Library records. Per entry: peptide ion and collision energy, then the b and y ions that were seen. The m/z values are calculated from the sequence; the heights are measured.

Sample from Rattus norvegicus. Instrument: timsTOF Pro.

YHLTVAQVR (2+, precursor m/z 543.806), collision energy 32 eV
301.130 49 b2
414.214 34 b3
473.283 12 y4
515.261 14 b4
572.352 37 y5
673.399 100 y6
786.483 77 y7
813.425 15 b7
923.542 24 y8

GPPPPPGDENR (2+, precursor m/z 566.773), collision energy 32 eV
252.134 24 b3
349.187 7 b4
418.204 18 y3
543.293 7 b6
590.253 6 y5
600.314 13 b7
687.306 18 y6
784.358 100 y7
881.411 45 y8
978.464 31 y9

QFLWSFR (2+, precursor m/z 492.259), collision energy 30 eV
322.187 61 y2
409.219 96 y3
595.299 92 y4
708.383 100 y5
855.451 26 y6

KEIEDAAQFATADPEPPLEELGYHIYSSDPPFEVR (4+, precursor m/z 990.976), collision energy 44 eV
372.706 27 y6²⁺
443.219 48 b8²⁺
516.753 73 b9²⁺
517.251 53 y9²⁺
552.272 86 b10²⁺
602.796 62 b11²⁺
615.298 46 b5
686.336 45 b6
695.828 37 b13²⁺
744.354 48 b14²⁺
744.404 35 y6
757.373 42 b7
808.876 66 b15²⁺
859.431 68 y7
885.431 69 b8
946.463 41 y8
1019.481 71 y17²⁺
1032.500 26 b9
1033.495 38 y9
1103.537 49 b10
1124.550 42 y19²⁺
1173.076 100 y20²⁺
1176.566 48 b22²⁺
1196.558 26 y10
1204.584 38 b11
1275.622 35 b12
1286.124 48 y22²⁺
1343.637 39 y23²⁺
1379.156 31 y24²⁺
1390.649 7 b13
1429.680 58 y25²⁺

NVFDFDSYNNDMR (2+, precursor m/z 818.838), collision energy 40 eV
649.272 71 y5
812.336 25 y6
899.368 63 y7
1014.395 100 y8
1161.463 64 y9
1276.490 55 y10
1423.558 83 y11

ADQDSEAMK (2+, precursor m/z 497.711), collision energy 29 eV
278.153 82 y2
315.130 100 b3
349.190 50 y3
478.233 57 y4
565.265 44 y5
646.231 49 b6
680.292 48 y6
808.351 68 y7
923.378 24 y8